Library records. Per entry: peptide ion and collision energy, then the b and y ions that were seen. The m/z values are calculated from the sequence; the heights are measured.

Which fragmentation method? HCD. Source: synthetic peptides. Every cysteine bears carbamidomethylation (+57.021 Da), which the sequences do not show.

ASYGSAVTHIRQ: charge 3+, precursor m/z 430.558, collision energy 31
159.076 33 b2
277.164 13 y4^2
303.178 19 y2
327.688 30 y5^2
377.222 17 y6^2
412.741 28 y7^2
416.262 30 y3
456.257 30 y8^2
484.767 81 y9^2
553.320 52 y4
566.299 26 y10^2
572.299 29 b11^2
609.815 14 y11^2
654.368 100 y5
753.437 35 y6
824.474 29 y7
911.506 15 y8
968.527 29 y9

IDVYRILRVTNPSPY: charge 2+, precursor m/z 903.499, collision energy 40
182.081 2 y1
229.118 22 b2
279.134 100 y2
328.187 9 b3
366.166 9 y3
463.219 4 y4
491.250 1 b4
515.314 10 b8^2
615.372 1 b10^2
647.351 8 b5
672.393 9 b11^2
720.920 3 b12^2
739.909 2 y12^2
760.435 4 b6
764.436 4 b13^2
789.444 50 y13^2
812.962 1 b14^2
846.957 2 y14^2
873.519 5 b7
933.479 2 y8
1046.563 4 y9
1159.647 7 y10
1229.736 3 b10

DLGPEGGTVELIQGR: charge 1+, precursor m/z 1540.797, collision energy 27
175.119 3 y1
232.140 2 y2
360.199 2 y3
473.283 3 y4
586.367 20 y5
715.410 2 y6
915.526 2 y8
955.437 3 b10
972.547 3 y9
1029.569 34 y10
1068.521 5 b11
1181.605 5 b12
1255.664 4 y12
1312.686 11 y13
1425.770 100 y14